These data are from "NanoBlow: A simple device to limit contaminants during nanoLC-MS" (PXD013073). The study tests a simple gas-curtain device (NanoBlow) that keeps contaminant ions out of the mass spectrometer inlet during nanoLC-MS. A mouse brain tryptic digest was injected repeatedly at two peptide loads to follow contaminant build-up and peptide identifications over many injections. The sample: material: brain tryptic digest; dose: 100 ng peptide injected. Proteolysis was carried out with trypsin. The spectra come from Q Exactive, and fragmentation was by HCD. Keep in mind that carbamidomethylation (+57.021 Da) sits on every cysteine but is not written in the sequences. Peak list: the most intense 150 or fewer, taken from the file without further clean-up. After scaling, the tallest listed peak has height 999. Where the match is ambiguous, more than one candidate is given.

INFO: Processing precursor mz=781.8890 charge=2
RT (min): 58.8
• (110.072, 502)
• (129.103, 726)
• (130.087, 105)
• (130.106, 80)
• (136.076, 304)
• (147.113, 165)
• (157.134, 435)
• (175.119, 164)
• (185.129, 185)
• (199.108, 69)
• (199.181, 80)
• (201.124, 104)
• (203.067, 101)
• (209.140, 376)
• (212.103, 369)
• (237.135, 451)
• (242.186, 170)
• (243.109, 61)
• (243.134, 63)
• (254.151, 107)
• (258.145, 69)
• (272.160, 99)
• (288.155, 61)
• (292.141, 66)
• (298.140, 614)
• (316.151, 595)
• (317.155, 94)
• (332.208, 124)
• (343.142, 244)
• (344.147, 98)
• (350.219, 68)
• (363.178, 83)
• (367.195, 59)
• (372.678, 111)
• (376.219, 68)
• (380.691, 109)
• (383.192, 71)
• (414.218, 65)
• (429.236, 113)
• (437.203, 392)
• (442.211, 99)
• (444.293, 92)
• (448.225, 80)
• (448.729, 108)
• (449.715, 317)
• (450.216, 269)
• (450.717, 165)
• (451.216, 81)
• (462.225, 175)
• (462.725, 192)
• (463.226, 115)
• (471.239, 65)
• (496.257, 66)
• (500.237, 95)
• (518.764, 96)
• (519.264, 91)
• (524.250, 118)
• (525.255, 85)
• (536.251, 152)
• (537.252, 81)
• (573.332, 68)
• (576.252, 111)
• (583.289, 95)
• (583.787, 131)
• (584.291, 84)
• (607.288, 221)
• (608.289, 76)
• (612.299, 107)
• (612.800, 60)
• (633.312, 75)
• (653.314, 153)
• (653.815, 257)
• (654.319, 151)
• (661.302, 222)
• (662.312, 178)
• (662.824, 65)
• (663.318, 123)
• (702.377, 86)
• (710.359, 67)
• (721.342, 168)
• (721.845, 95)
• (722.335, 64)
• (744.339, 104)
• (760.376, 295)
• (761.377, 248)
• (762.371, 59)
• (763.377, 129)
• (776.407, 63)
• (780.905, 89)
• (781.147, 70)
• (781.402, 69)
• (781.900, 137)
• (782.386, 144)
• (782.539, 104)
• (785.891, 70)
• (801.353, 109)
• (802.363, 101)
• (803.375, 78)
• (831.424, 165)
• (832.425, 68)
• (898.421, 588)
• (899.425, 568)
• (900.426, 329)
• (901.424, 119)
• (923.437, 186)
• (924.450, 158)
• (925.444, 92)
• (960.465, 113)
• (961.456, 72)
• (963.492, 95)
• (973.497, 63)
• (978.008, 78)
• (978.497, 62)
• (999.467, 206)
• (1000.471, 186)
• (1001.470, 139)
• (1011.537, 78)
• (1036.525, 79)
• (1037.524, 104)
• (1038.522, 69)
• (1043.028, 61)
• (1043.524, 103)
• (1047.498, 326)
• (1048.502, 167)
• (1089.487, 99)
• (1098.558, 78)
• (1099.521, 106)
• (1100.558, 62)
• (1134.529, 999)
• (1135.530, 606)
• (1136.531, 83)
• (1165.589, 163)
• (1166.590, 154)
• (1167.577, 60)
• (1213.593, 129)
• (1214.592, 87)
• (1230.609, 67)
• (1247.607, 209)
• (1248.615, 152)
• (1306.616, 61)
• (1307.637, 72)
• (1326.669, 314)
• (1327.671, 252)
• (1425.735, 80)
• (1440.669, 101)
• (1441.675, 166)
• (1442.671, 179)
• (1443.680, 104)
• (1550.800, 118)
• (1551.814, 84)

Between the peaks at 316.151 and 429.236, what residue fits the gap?
The residue matching the gap of 113.085 is leucine or isoleucine (L/I), residue mass 113.084.

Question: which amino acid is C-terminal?
R, that is, arginine.

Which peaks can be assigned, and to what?
y1 175.119; y4 444.293; y5 573.332; y6 702.377; y7 831.424; y8 960.465; y9 1047.498; y9^2 524.250; y10 1134.529; y11 1247.607; b2 203.067; b3 316.151; b4 429.236; b3-18 298.140; a3 288.155; b3 isotope 317.155; y7 isotope 832.425; y9 isotope 1048.502; y10 isotope 1135.530; y10 2nd isotope 1136.531; y11 isotope 1248.615

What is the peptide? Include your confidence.
DSLISSEEEEGLVR
How sure: high

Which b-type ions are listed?
b2, b3 and b4.

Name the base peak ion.
It is y10 at m/z 1134.529: the last 10 residues (SSEEEEGLVR), charge 1+.